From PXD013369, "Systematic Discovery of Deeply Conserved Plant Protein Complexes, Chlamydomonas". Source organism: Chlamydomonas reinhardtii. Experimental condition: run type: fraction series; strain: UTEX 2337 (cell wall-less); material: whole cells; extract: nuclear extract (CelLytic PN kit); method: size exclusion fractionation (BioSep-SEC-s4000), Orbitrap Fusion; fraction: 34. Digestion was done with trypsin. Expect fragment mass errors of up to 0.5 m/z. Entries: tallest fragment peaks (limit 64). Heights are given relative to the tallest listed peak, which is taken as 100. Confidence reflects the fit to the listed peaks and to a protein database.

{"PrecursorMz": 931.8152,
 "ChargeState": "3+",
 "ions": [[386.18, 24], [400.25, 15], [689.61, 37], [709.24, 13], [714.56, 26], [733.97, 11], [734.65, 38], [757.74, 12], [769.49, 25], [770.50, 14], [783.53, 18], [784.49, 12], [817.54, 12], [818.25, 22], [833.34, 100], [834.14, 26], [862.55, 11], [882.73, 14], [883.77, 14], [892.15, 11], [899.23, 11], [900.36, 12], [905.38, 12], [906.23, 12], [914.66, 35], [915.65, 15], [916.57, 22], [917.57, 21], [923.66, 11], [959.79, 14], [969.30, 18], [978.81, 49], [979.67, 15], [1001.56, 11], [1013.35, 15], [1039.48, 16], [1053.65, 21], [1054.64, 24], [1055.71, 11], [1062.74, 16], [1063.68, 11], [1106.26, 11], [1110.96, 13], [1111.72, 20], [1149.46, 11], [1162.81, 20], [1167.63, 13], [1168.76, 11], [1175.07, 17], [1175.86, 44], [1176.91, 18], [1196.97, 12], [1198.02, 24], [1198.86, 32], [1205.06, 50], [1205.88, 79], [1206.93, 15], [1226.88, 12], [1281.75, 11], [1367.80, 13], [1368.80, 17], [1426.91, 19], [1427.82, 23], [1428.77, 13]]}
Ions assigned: y3 +PQR at 400.25, y7 at 769.49, y8 +F at 916.57, y9 +H at 1053.65, y12 +PYL at 1426.91, y13++ +S at 757.74, y23++ at 1205.06, b3 +RND at 386.18, b12 at 1167.63, b14 +LS at 1367.80, y7 isotope at 770.50, b12 isotope at 1168.76
Call: RNDPATPSALSGLSPYLHFGQLAPQR (prob. 0.90)
Modifications: none
Molecular formula: C124H193N37O37
Error: -4.3 ppm
Explained intensity: 18%
Protein match: Deoxyribodipyrimidine photo-lyase (PHR2, Q9XHE2)
Order not fixed by the main ion series: R1-D3, P4-G12, P15-L17, G20-A23, P24-R26